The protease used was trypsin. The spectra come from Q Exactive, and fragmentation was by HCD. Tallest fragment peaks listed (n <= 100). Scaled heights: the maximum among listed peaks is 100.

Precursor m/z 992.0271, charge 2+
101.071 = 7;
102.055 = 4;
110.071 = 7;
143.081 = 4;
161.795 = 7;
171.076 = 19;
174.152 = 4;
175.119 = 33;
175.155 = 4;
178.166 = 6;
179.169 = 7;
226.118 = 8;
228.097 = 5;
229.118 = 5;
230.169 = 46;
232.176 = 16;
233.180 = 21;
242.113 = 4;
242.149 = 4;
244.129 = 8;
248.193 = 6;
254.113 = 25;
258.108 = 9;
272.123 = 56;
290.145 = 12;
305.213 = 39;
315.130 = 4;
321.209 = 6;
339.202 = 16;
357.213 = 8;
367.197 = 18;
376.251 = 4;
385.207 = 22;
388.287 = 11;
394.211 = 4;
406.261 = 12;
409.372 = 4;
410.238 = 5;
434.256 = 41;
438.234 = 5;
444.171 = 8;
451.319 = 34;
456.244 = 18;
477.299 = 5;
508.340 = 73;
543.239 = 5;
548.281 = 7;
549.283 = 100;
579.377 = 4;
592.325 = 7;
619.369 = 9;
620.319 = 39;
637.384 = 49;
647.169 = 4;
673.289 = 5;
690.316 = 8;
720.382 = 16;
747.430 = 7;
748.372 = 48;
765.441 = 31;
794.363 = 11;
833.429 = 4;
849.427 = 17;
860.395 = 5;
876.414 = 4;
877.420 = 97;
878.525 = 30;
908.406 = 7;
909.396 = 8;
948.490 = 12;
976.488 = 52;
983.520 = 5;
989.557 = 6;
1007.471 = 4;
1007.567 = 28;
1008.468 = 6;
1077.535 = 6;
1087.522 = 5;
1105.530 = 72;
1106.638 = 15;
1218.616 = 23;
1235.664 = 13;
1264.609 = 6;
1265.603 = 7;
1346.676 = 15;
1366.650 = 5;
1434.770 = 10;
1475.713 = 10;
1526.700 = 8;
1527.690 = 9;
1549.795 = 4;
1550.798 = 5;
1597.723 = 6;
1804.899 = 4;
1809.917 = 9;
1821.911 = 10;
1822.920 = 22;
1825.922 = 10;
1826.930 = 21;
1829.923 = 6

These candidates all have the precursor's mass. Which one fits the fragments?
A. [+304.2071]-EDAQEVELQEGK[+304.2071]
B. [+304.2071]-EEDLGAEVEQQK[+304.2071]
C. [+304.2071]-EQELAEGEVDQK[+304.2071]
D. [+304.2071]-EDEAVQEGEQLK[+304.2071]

[+304.2071]-EDAQEVELQEGK[+304.2071], choice A.

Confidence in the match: 99%
Marked peaks: y1 +K[+304.2071] = 451.319, y2 +G = 508.340, y3 +E = 637.384, y4 +Q = 765.441, y5 +L = 878.525, y6 +E = 1007.567, y7 +V = 1106.638, y10 +AQE = 1434.770, y11 +D = 1549.795, b1 +[+304.2071]-E = 434.256, b2 +D = 549.283, b3 +A = 620.319, b4 +Q = 748.372, b5 +E = 877.420, b6 +V = 976.488, b7 +E = 1105.530, b8 +L = 1218.616, b9 +Q = 1346.676, b10 +E = 1475.713, y3-H2O = 619.369, y4-H2O = 747.430, y6-H2O = 989.557, b5-NH3 = 860.395, b7-H2O = 1087.522, a1 = 406.261, a3 = 592.325, a4 = 720.382, a5 = 849.427, a6 = 948.490, a7 = 1077.535, precursor-NH3^2 = 983.520, internal EV = 229.118, internal LQ = 242.149, internal QE = 258.108, internal DAQ = 315.130, internal DAQE = 444.171, imm. Q = 101.071, imm. E = 102.055, cleaved tag = 305.213, y11+i = 1550.798